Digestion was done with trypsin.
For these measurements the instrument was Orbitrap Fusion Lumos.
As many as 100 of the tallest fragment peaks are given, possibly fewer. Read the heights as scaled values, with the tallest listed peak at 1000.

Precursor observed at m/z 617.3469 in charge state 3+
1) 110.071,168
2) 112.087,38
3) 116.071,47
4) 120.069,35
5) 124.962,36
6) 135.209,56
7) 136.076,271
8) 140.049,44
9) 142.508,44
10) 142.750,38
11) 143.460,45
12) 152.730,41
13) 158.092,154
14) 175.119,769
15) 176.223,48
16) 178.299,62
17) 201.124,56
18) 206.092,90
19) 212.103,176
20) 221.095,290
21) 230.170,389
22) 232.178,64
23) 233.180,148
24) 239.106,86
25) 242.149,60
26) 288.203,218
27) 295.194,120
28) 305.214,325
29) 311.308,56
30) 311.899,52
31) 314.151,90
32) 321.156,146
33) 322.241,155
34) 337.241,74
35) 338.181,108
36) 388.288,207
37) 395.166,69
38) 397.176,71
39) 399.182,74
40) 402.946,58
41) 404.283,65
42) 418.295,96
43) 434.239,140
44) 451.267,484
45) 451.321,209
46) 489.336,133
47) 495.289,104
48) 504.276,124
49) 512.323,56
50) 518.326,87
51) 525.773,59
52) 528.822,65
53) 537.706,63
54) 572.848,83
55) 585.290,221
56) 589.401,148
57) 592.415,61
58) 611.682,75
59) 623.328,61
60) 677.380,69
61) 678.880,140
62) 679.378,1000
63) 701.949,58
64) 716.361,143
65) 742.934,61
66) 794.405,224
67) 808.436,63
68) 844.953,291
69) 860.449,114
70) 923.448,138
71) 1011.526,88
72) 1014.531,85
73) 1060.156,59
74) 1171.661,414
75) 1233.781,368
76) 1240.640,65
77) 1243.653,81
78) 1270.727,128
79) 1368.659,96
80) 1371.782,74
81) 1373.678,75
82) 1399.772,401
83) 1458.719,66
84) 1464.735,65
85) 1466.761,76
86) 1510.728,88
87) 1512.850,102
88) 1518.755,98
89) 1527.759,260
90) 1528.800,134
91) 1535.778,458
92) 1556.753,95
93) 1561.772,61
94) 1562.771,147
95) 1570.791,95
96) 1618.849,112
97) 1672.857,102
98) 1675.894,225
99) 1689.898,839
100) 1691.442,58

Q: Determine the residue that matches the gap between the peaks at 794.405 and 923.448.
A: The match is glutamate (E): gap 129.043, residue mass 129.043.

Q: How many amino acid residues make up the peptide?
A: 9 amino acid residues.

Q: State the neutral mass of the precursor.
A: Multiplying (m/z − 1.00728) by 3 gives a neutral mass of 1849.019 Da.

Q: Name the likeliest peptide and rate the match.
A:
- [+304.2071]-W[+3.9949]K[+304.2071]EDVELYR, probable

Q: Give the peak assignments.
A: 679.378 [y5], 175.119 [y1], 451.267 [y3], 1171.661 [b4], 1399.772 [b6], 305.214 [whole tag], 136.076 [imm Y], 794.405 [y6], 158.092 [y1-NH3], 321.156 [y2-NH3], 434.239 [y3-NH3], 923.448 [y7], 1270.727 [b5], 338.181 [y2], 495.289 [b1], 1512.850 [b7], 1371.782 [a6], 677.380 [internal-K[+304.2071]ED], 528.822 [b3++], 112.087 [imm R-NH3]

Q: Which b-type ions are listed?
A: b1, b3, b4, b5, b6 and b7.

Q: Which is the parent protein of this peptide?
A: Apolipoprotein A-I (Apoa1, Q00623), residues 131 to 139.

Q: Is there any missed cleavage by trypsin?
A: The peptide has 1, after K2.